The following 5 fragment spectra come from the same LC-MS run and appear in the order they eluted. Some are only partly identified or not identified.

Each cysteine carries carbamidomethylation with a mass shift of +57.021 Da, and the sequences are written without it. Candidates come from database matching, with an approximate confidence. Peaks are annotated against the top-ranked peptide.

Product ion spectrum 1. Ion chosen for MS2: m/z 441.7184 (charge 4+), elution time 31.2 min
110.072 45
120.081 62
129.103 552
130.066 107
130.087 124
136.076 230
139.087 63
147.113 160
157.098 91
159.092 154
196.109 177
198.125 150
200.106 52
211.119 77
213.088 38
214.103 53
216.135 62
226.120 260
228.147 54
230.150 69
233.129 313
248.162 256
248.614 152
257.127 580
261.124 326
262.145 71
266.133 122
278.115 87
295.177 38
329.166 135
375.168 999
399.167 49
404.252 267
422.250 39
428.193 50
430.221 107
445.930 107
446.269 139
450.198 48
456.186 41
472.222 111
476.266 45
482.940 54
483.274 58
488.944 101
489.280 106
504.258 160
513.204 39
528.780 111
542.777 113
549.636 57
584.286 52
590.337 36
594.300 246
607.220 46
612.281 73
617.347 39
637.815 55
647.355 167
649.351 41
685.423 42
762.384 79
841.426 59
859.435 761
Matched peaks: [(147.113, "y1 +K"), (248.162, "y2 +T"), (404.252, "y4 +GV"), (590.337, "y5 +W"), (647.355, "y6 +G"), (762.384, "y7 +D"), (859.435, "y8 +P"), (430.221, "y8^2"), (261.124, "b2 +PY"), (375.168, "b3 +N"), (472.222, "b4 +P"), (129.103, "y1-18"), (130.087, "y1-17"), (230.150, "y2-18"), (841.426, "y8-18"), (528.780, "y10-18^2"), (594.300, "y11-18^2"), (637.815, "y12-18^2"), (233.129, "a2"), (157.098, "int(GV)"), (198.125, "int(SK-18)"), (213.088, "int(PD)"), (216.135, "int(SK)"), (278.115, "int(YN)"), (612.281, "int(PDGWGV)"), (136.076, "Imm-Y"), (159.092, "Imm-W")]
Shortlist:
* PYNPSMSKPDGWGVTK (prob. 99%)
Error: +5.5 ppm
Matched intensity: 62%
Order not fixed by the main ion series: P1-Y2, S5-K8, G13-V14

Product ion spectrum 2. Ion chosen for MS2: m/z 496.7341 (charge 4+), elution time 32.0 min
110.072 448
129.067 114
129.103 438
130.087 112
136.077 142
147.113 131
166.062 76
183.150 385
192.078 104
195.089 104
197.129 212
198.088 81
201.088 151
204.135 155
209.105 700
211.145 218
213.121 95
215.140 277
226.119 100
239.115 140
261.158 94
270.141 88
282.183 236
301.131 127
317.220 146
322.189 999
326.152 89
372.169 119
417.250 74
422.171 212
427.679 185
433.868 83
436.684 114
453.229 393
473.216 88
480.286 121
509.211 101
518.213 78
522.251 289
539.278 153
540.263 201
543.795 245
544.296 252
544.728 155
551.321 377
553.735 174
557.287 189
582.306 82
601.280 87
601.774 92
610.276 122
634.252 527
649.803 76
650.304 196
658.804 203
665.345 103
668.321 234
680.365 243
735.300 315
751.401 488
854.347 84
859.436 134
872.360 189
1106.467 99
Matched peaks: [(147.113, "y1 +K"), (422.171, "y3 +CN(deam)"), (634.252, "y5 +PD"), (735.300, "y6 +T"), (872.360, "y7 +H"), (436.684, "y7^2"), (518.213, "y8^2 +Y"), (1106.467, "y9 +A"), (553.735, "y9^2"), (610.276, "y10^2 +L"), (658.804, "y11^2 +P"), (209.105, "b2 +AH"), (322.189, "b3 +L"), (453.229, "b4 +M"), (540.263, "b5 +S"), (668.321, "b6 +Q"), (129.103, "y1-18"), (130.087, "y1-17"), (854.347, "y7-18"), (427.679, "y7-18^2"), (509.211, "y8-18^2"), (544.728, "y9-18^2"), (649.803, "y11-18^2"), (522.251, "b5-18"), (650.304, "b6-18"), (326.152, "b6-17^2"), (183.150, "int(PL-28)"), (211.145, "int(PL)"), (226.119, "int(QP)"), (239.115, "int(HT)"), (282.183, "int(PLA)"), (301.131, "int(YH)"), (372.169, "int(AYH)"), (473.216, "int(AYHT)"), (582.306, "int(PLAYH)"), (110.072, "Imm-H"), (136.077, "Imm-Y")]
Shortlist:
* AHLMSQPLAYHTPDCN(deam)K (prob. 99%)
Error: +4.7 ppm
Matched intensity: 66%
Order not fixed by the main ion series: A1-H2, P13-D14, C15-N16

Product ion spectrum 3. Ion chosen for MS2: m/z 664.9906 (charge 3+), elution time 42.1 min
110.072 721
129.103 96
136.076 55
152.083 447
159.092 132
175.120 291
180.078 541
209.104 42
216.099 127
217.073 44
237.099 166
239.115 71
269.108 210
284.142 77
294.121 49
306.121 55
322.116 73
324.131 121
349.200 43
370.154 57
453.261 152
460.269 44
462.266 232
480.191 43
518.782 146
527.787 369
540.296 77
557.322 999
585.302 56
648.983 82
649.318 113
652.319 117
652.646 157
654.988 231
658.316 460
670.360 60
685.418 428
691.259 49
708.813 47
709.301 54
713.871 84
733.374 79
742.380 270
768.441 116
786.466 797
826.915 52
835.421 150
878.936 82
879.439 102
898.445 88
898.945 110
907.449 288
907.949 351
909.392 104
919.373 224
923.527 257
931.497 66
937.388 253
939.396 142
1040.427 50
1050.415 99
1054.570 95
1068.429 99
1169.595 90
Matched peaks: [(175.120, "y1 +R"), (460.269, "y3 +WV"), (557.322, "y4 +P"), (685.418, "y5 +K"), (786.466, "y6 +T"), (923.527, "y7 +H"), (462.266, "y7^2"), (1054.570, "y8 +M"), (527.787, "y8^2"), (1169.595, "y9 +D"), (585.302, "y9^2"), (670.360, "y11^2 +GL"), (713.871, "y12^2 +S"), (742.380, "y13^2 +G"), (835.421, "y14^2 +W"), (878.936, "y15^2 +S"), (907.449, "y16^2 +G"), (180.078, "b1 +(ac)-H"), (237.099, "b2 +G"), (324.131, "b3 +S"), (939.396, "b9"), (540.296, "y4-17"), (453.261, "y7-18^2"), (518.782, "y8-18^2"), (733.374, "y13-18^2"), (826.915, "y14-17^2"), (898.445, "y16-18^2"), (306.121, "b3-18"), (152.083, "a1"), (209.104, "a2"), (239.115, "int(HT)"), (269.108, "int(MH)"), (284.142, "int(PW)"), (370.154, "int(MHT)"), (110.072, "Imm-H"), (159.092, "Imm-W"), (879.439, "y15^2 M+1"), (898.945, "y16-18^2 M+1"), (907.949, "y16^2 M+1")]
Shortlist:
* (ac)-HGSWGSGLDMHTKPWVR (prob. 99%)
Error: +3.8 ppm
Matched intensity: 75%
Order not fixed by the main ion series: G7-L8, W15-V16

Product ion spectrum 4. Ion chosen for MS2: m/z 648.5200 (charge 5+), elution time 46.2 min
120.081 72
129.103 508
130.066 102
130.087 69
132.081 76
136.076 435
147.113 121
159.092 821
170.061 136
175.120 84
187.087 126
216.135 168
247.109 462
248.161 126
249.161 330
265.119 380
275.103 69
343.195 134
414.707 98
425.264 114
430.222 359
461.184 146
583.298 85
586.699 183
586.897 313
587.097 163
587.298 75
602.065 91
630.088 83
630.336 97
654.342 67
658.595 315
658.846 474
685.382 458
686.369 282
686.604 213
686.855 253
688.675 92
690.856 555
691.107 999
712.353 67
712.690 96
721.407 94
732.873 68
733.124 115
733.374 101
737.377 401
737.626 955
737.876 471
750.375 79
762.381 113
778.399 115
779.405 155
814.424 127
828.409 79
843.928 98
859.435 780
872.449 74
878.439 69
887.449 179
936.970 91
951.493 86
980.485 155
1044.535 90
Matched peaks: [(147.113, "y1 +K"), (248.161, "y2 +T"), (762.381, "y7"), (859.435, "y8 +P"), (430.222, "y8^2"), (688.675, "y19^3"), (712.353, "y20^3 +A"), (129.103, "y1-18"), (130.087, "y1-17"), (980.485, "y18-17^2"), (275.103, "b2-18"), (461.184, "b3-18"), (265.119, "a2"), (136.076, "Imm-Y"), (159.092, "Imm-W"), (712.690, "y20^3 M+1")]
Shortlist:
* EYWENLRIASGRPYNPSMSKPDGWGVTK (prob. 60%)

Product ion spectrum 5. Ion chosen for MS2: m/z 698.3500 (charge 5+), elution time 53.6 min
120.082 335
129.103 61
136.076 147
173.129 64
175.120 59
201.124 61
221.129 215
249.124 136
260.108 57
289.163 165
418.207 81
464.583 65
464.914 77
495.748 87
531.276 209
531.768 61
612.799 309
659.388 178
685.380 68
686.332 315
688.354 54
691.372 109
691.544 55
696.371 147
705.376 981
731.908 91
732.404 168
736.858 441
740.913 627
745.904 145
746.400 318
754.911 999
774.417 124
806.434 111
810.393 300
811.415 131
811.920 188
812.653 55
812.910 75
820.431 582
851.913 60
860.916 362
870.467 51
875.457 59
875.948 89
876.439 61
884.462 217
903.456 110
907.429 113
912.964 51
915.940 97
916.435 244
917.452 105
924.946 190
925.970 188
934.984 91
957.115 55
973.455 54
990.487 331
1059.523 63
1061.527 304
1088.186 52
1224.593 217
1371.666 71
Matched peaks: [(175.120, "y1 +R"), (289.163, "y2 +N"), (418.207, "y3 +E"), (659.388, "y5 +KL"), (774.417, "y6 +D"), (903.456, "y7 +E"), (990.487, "y8 +S"), (495.748, "y8^2"), (1061.527, "y9 +A"), (1224.593, "y10 +Y"), (612.799, "y10^2"), (1371.666, "y11 +F"), (686.332, "y11^2"), (736.858, "y12^2 +T"), (810.393, "y13^2 +F"), (860.916, "y14^2 +T"), (924.946, "y15^2 +Q"), (705.376, "b12^2"), (754.911, "b13^2 +V"), (820.431, "b14^2 +M"), (884.462, "b15^2 +Q"), (934.984, "b16^2 +T"), (973.455, "y8-17"), (851.913, "y14-18^2"), (915.940, "y15-18^2"), (916.435, "y15-17^2"), (696.371, "b12-18^2"), (745.904, "b13-18^2"), (746.400, "b13-17^2"), (811.920, "b14-17^2"), (875.457, "b15-18^2"), (875.948, "b15-17^2"), (221.129, "int(TF-28)"), (249.124, "int(TF)"), (260.108, "int(MQ)"), (120.082, "Imm-F"), (136.076, "Imm-Y")]
Shortlist:
* QLHREFLRAGSNVMQTFTFYASEDKLENR (prob. 98%)
Error: +1.0 ppm
Matched intensity: 75%
Order not fixed by the main ion series: Q1-N12, K25-L26

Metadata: organism=Homo sapiens. The protein sample was treated with trypsin for digestion. For these spectra the fragmentation method was HCD.